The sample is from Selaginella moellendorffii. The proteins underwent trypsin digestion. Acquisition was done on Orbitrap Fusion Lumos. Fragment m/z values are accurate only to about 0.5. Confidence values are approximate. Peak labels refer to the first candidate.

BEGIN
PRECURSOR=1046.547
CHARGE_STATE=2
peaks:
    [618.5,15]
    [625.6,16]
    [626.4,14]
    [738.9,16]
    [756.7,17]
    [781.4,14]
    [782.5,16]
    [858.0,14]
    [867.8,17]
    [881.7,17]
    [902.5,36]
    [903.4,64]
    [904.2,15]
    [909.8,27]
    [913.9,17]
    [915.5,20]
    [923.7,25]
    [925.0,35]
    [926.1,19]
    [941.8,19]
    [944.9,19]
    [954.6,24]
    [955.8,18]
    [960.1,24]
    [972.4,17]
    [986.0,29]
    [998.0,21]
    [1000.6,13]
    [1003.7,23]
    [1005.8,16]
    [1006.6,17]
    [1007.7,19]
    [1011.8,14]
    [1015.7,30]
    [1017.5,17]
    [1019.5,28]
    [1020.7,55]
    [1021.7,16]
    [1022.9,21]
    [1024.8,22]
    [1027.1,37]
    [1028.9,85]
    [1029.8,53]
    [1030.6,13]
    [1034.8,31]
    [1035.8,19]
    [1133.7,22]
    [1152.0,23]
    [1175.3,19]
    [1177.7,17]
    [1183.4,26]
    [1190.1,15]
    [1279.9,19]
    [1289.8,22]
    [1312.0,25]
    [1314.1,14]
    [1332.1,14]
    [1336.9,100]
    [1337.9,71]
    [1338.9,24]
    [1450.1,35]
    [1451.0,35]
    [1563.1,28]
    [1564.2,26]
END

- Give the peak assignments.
  618.5 y_5+ | 909.8 y_7+ | 1152.0 y_9+ | 1279.9 y_10+ | 1336.9 y_11+ | 1450.1 y_12+ | 1563.1 y_13+ | 756.7 b_7+ | 941.8 b_9+ | 1312.0 b_12+ | 625.6 b_6-H2O+ | 1337.9 y_11+ isotope | 1451.0 y_12+ isotope | 1564.2 y_13+ isotope

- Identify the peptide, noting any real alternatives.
  EISSIILGQIEQYDQEVK
Assignment confidence: 0.99
Other possibilities: none in contention

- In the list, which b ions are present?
  b7, b9 and b12.